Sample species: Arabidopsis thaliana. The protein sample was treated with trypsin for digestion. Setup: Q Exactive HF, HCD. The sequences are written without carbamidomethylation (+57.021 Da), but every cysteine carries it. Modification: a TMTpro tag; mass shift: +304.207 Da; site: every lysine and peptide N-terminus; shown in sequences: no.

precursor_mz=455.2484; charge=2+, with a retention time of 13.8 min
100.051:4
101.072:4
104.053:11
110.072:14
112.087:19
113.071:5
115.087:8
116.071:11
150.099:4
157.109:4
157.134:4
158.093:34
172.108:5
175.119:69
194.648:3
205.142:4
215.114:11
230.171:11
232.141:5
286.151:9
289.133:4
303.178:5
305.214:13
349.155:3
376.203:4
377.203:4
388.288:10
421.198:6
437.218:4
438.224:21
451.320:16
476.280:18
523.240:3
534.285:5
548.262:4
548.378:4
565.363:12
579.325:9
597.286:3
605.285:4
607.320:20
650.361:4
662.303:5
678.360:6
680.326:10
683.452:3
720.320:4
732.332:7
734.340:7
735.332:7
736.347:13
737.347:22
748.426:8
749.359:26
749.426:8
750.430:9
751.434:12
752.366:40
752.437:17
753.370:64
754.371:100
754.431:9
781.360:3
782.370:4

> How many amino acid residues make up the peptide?
Residue count: 7.

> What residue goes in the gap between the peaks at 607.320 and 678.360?
gap=71.040; residue=alanine (A); residue mass=71.037

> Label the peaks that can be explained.
- 104.05: immonium M
- 112.09: immonium R-NH3
- 157.11: y1-H2O
- 158.09: y1-NH3
- 175.12: y1
- 215.11: y2-NH3
- 232.14: y2
- 286.15: y3-NH3
- 303.18: y3
- 305.21: intact tag
- 476.28: b3
- 548.26: y6
- 579.33: a4
- 607.32: b4
- 650.36: a5
- 678.36: b5

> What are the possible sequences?
GGGMAGR (0.99)

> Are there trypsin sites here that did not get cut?
Zero missed sites.

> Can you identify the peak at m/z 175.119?
The peak at m/z 175.119 is the ion y1, which here means the last residue (R), charge 1+.

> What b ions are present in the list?
b3, b4 and b5.

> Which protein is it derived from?
Protein argonaute 1 (AGO1, O04379), residues 1014 to 1020 (shared; other genes: 2).